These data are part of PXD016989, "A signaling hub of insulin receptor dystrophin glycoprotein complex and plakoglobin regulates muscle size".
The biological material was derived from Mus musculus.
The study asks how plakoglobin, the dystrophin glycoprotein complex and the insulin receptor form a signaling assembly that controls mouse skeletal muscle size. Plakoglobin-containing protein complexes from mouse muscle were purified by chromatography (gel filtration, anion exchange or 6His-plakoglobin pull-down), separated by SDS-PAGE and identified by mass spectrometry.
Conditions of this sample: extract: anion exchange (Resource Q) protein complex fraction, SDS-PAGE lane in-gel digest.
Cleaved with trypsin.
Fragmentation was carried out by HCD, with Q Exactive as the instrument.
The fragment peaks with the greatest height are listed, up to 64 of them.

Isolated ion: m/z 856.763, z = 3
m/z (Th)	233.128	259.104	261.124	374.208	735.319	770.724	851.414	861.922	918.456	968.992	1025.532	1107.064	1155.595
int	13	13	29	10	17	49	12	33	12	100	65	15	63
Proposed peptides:
  SGNPYITLSSQDINNKW[+31.9898]DTVRK [very low]
Measured neutral mass: 2567.267 Da
Peak identities:
233.128 → internal PY-CO
259.104 → b3
261.124 → internal PY
374.208 → internal PYI
770.724 → y19+++
861.922 → y14++
918.456 → y15++
968.992 → y16++
1025.532 → y17++
1107.064 → y18++
1155.595 → y19++